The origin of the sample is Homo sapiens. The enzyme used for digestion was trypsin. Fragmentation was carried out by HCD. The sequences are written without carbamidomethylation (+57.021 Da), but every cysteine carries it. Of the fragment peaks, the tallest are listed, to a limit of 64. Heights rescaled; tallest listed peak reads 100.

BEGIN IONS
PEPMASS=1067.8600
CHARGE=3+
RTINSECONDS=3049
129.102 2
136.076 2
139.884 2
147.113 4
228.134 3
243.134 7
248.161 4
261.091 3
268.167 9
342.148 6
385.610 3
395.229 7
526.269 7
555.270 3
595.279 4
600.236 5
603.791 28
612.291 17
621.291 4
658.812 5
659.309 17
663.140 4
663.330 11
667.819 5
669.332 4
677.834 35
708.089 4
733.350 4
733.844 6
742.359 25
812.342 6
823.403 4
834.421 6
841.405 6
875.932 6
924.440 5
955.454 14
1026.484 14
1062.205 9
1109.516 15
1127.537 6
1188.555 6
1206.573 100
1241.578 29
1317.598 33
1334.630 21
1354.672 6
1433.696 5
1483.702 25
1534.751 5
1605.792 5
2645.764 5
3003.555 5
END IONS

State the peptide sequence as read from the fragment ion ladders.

Precursor (3+) at m/z 1067.8600: neutral mass 3200.558 Da.

y ions in order from the C-terminus, measured from water plus a proton (19.018):
y1 147.113: +128.095 = K
y2 248.161: +101.048 = T
y3 395.229: +147.068 = F
y4 526.269: +131.040 = M
y5 663.330: +137.061 = H
y7 924.440: +261.110 = a gap, perhaps F + N
y9 1109.516: +185.076 = a gap, perhaps A + N, or G + Q
y10 1206.573: +97.057 = P
y11 1334.630: +128.057 = Q
y12 1433.696: +99.066 = V
y13 1534.751: +101.055 = T
y14 1605.792: +71.041 = A
The whole peptide (MH+) lies 1595.77 above the last y ion, matching residues left unassigned

Take a proton (1.007) as the start and read the b series from the N-terminus:
b? 342.148: +341.141 = residues left unassigned
b? 600.236: +258.088 = tentatively E + E
b? 841.405: +241.169 = a gap, perhaps K + L/I
b? 955.454: +114.049 = N
b? 1026.484: +71.030 = A
b? 1127.537: +101.053 = T
b? 1241.578: +114.041 = N
b? 1354.672: +113.094 = L/I
b? 1483.702: +129.030 = E

Between the cleavages of b 1483.702 and y 1605.792, by the precursor mass: 113.08 = L/I

Partial sequence: {341.141}{258.088}{241.169}NATNLELATVQP{185.076}{261.110}HMFTK. Leu and Ile weigh the same, so both are written L.

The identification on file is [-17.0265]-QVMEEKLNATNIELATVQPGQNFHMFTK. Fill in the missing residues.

- [-17.0265]-QVM: calculated 341.141, observed 341.141
- EE: calculated 258.085, observed 258.088
- KL: calculated 241.179, observed 241.169
- GQ: calculated 185.080, observed 185.076
- NF: calculated 261.111, observed 261.110
Whole peptide: calculated 3200.563 Da, measured 3200.558.

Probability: 99%
What each peak is:
  147.113 y1
  248.161 y2
  395.229 y3
  526.269 y4
  663.330 y5
  924.440 y7
  1109.516 y9
  555.270 y9++
  1206.573 y10
  603.791 y10++
  1334.630 y11
  667.819 y11++
  1433.696 y12
  1534.751 y13
  1605.792 y14
  342.148 b3
  600.236 b5
  841.405 b7
  955.454 b8
  1026.484 b9
  1127.537 b10
  1241.578 b11
  621.291 b11++
  1354.672 b12
  677.834 b12++
  1483.702 b13
  742.359 b13++
  834.421 b15++
  129.102 y1-H2O
  1188.555 y10-H2O
  595.279 y10-NH3++
  1317.598 y11-NH3
  658.812 y11-H2O++
  659.309 y11-NH3++
  823.403 b7-H2O
  612.291 b11-H2O++
  669.332 b12-NH3++
  733.350 b13-H2O++
  733.844 b13-NH3++
  875.932 b16-H2O++
  1062.205 prec-NH3+++
  228.134 int(LN)
  243.134 int(IE)
  261.091 int(ME)